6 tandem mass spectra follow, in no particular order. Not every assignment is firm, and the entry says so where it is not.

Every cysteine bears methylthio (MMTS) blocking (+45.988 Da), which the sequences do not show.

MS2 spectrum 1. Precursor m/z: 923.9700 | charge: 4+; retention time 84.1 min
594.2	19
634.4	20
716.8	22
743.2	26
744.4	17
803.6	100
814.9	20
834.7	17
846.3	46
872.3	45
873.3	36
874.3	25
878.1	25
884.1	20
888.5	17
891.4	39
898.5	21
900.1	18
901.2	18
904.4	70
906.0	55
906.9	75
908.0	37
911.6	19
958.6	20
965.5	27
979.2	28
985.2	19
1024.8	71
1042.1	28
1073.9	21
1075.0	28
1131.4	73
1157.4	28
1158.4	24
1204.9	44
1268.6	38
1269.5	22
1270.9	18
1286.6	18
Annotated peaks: {"y6": 594.2, "y7 +C": 743.2, "y8 +E": 872.3, "y9 +I": 985.2, "y11 +N(+0.98)G": 1157.4, "y13^2 +FQ": 716.8, "b15^2": 878.1, "b21^2": 1268.6, "b22^3 +N(+0.98)": 884.1, "y19-18^2 or b18^2": 1073.9, "y11+i": 1158.4}
Ranking:
#1 LNKPFLFDTKPLIVQYEVNFQN(+0.98)GIECGGAYVK isolated at M+1 | 55%
#2 LN(+0.98)KPFLFDTKPLIVQYEVNFQNGIECGGAYVK isolated at M+1 | 15%
#3 LNKPFLFDTKPLIVQYEVN(+0.98)FQN(+0.98)GIECGGAYVK | 5%
#4 LN(+0.98)KPFLFDTKPLIVQYEVNFQN(+0.98)GIECGGAYVK | 5%

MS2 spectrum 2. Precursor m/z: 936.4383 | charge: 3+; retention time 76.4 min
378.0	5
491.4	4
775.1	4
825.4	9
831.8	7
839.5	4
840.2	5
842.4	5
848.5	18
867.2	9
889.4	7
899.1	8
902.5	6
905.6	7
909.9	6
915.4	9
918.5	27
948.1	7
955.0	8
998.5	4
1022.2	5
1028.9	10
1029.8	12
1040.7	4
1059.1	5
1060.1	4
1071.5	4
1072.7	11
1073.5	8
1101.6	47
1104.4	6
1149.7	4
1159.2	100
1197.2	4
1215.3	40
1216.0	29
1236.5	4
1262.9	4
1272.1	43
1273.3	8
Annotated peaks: {"y15^2": 840.2, "y16^2 +V": 889.4, "y17^2 +M": 955.0, "y18^2 +C": 1029.8, "y19^2 +S": 1072.7, "y20^2 +G": 1101.6, "y21^2 +D": 1159.2, "y22^2 +L": 1215.3, "y23^2 +L": 1272.1, "y23^3": 848.5, "b3 +TYL": 378.0, "b4 +L": 491.4, "y8-18": 915.4}
Ranking:
#1 TYLLDGSCMVEESGTLESQ(+0.98)LEATKR | 55%
#2 TYLLDGSCMVEESGTLESQLEATKR isolated at M+1 | 35%
A deamidated peptide is hard to tell from a heavier isotope of the unmodified one.

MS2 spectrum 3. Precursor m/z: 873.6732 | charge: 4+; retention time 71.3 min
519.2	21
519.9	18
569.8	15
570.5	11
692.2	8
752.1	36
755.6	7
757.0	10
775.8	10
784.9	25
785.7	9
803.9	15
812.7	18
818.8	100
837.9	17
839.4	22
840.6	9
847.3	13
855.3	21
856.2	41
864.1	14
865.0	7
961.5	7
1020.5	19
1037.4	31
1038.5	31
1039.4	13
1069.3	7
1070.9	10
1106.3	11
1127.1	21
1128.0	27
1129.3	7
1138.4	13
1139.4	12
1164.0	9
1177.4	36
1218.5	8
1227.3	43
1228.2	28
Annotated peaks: no ion series assigned
Ranking: no confident match

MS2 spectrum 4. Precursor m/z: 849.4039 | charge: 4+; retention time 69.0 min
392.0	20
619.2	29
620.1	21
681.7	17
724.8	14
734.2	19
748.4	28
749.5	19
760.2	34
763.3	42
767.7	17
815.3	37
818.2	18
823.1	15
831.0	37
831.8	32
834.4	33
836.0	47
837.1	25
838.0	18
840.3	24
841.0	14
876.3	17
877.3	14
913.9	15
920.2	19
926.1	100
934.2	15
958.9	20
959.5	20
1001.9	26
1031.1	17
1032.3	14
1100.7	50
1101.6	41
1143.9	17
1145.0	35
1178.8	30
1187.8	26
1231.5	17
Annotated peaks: {"y4": 392.0, "y6 +VQ": 619.2, "y7 +E": 748.4, "y8 +Q": 876.3, "b18^2": 1100.7, "b18^3": 734.2, "b19^2 +S": 1143.9, "b19^3": 763.3, "b20^2 +S": 1187.8, "b21^2 +S": 1231.5, "b22^3 +G": 840.3, "b25^3 +QEV": 958.9}
Ranking:
#1 KDIEN(+0.98)QYETQITQIEHEVSSSGQEVQSSAK isolated at M+1 | 35%
#2 KDIENQYETQITQ(+0.98)IEHEVSSSGQEVQSSAK isolated at M+1 | 20%

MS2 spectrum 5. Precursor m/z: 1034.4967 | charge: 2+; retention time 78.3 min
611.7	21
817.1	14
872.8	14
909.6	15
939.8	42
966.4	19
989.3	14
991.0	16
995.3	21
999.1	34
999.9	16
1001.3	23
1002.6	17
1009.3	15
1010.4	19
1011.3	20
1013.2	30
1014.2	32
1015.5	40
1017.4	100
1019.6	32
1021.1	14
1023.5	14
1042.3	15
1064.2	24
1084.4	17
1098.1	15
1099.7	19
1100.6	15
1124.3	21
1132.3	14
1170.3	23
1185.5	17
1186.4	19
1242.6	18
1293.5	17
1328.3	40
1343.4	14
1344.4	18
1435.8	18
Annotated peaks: {"y10": 1084.4, "y11 +T": 1185.5, "y13 +GT": 1343.4, "b12": 1099.7, "b13 +S": 1186.4, "b11-18": 966.4, "b12+i": 1100.6}
Ranking:
#1 GAVVGIDLGTTN(+0.98)SCVAVMEGK | 40%

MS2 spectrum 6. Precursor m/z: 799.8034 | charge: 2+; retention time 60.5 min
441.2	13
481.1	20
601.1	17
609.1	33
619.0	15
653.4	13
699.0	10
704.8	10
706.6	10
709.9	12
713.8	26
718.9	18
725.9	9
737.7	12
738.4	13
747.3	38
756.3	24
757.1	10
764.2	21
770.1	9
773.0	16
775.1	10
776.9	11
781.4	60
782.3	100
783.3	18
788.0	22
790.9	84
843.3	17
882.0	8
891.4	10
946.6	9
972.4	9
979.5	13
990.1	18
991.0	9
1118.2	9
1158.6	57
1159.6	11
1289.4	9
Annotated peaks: {"y6": 481.1, "y8 +GA": 609.1, "b8": 699.0, "b11 +GSF": 990.1, "b13 +GA": 1118.2, "b16 +GGG": 1289.4, "b11-18": 972.4, "y9 or b9": 756.3, "y10 or b10": 843.3, "precursor-18^2": 790.9, "b11+i": 991.0}
Ranking:
#1 FSSCGGGGGSFGAGGGFGS | 90%
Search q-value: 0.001

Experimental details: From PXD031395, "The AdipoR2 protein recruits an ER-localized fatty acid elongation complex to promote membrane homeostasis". Species listed for the study: Caenorhabditis elegans and Homo sapiens. Anti-HA co-immunoprecipitation proteomics to find interaction partners of the membrane fluidity regulators AdipoR2 (HA-tagged, stably expressed in HEK293 cells, with or without palmitic acid) and its C. elegans homolog PAQR-2 (endogenously HA-tagged). Tagged samples were compared with untagged controls in two independent rounds per organism. Sample details: material: whole worms; genotype: HA::PAQR-2 (endogenous tag); extract: anti-HA immunoprecipitate; method: Orbitrap Fusion, CID ion trap. Digestion enzyme: trypsin. MS2 fragmentation method: CID. Fragment tolerance: 0.5 m/z.